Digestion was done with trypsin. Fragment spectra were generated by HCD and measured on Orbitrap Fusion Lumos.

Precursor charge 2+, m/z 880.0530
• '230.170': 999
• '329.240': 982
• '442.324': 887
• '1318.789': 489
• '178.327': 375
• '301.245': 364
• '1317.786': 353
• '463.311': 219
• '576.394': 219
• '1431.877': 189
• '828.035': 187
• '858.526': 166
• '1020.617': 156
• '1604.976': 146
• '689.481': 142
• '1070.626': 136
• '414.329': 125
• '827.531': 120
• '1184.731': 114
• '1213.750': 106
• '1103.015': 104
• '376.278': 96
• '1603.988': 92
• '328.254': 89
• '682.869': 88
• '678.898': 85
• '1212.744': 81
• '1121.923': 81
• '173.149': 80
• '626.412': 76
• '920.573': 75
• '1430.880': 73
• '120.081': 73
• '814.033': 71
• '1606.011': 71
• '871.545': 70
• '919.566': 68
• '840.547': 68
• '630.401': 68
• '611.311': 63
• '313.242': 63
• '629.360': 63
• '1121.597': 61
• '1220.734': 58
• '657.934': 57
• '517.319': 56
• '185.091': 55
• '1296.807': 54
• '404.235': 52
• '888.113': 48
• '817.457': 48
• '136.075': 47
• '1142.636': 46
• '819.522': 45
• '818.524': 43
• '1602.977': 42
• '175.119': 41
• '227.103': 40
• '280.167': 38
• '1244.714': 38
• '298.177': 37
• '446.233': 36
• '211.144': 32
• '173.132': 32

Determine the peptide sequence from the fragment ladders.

Precursor at m/z 880.0530 and 2+, hence neutral mass 1758.091 Da.

y ions: C-terminus first, starting mass water plus a proton (19.018):
y2 463.311: +444.293 = a gap that fits K(+229.16) + S (order open)
y3 576.394: +113.083 = L/I
y4 689.481: +113.087 = L/I
y5 818.524: +129.043 = E
y6 919.566: +101.042 = T
y7 1020.617: +101.051 = T
y9 1220.734: +200.117 = a gap that fits L/I + S, or T + V (order open)
y10 1317.786: +97.052 = P
y11 1430.880: +113.094 = L/I
Whole peptide (MH+) minus the last y ion: 328.22 = V with the terminal +229.16

The b-ion series, read from the N-terminus, with a start of 1.007 (one proton):
b1 329.240: +328.233 = V with the terminal +229.16
b2 442.324: +113.084 = L/I
b4 626.412: +184.088 = a gap that fits P + S (order open)
b6 840.547: +214.135 = a gap that fits L/I + T (order open)
b8 1070.626: +230.079 = a gap that fits E + T (order open)
b10 1296.807: +226.181 = perhaps L/I + L/I
Gap from the last b ion to MH+ - H2O: 444.28 = a gap that fits K(+229.16) + S (order open)

Given the precursor mass, the b ion at 626.412 and the y ion at 1220.734 break bonds that are 87.04 apart: S
Given the precursor mass, the b ion at 626.412 and the y ion at 1020.617 break bonds that are 113.08 apart: L/I

From these steps alone: [TMT6plex]-VLPSLTTELL<444.293>. L = Leu or Ile.

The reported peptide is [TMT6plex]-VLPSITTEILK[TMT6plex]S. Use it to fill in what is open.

The gap of 444.293 is K[TMT6plex]S, calculated 444.290.
Calculated mass 1758.091 Da; observed 1758.091 Da.

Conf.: 0.99
Ions assigned:
- int PS, 185.091
- int LP, 211.144
- tag ion, 230.170
- int LPS-H2O, 280.167
- int LPS, 298.177
- a1, 301.245
- b1, 329.240
- a2, 414.329
- b2, 442.324
- y2, 463.311
- y3, 576.394
- b4, 626.412
- y4, 689.481
- y5, 818.524
- y5 iso1, 819.522
- b11 2+, 827.531
- b11 2+ iso1, 828.035
- b6, 840.547
- p-NH3 2+, 871.545
- y6, 919.566
- y6 iso1, 920.573
- y7, 1020.617
- b8, 1070.626
- y9, 1220.734
- b10, 1296.807
- y10, 1317.786
- y10 iso1, 1318.789
- y11, 1430.880